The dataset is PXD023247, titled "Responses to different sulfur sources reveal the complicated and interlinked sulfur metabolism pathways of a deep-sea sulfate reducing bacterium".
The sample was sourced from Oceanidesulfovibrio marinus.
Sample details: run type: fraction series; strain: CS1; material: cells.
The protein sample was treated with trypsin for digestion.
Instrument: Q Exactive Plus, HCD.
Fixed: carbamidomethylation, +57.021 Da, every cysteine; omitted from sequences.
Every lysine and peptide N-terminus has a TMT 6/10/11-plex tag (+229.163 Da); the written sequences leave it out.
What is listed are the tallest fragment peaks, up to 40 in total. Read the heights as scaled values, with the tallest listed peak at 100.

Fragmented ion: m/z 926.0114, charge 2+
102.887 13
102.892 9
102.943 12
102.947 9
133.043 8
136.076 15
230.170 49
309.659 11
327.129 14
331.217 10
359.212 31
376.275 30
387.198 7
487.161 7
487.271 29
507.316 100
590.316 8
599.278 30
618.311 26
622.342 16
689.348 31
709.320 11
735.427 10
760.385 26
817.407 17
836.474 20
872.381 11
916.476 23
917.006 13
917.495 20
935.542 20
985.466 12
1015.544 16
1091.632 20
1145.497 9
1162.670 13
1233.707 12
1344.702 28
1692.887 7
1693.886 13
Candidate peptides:
1. EQMAAGVVTLDMK	firm
Bond coverage: 12 of 12 | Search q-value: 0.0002 | Order taken from the database: none
Identified fragments: 230.17 = tag ion; 331.22 = a(1); 359.21 = b(1); 376.28 = y(1); 487.27 = b(2); 507.32 = y(2); 590.32 = a(3); 618.31 = b(3); 622.34 = y(3); 689.35 = b(4); 735.43 = y(4); 760.39 = b(5); 817.41 = b(6); 836.47 = y(5); 916.48 = b(7); 917.01 = p-H2O++; 917.50 = p-NH3++; 935.54 = y(6); 1015.54 = b(8); 1091.63 = y(8); 1162.67 = y(9); 1233.71 = y(10); 1344.70 = b(11)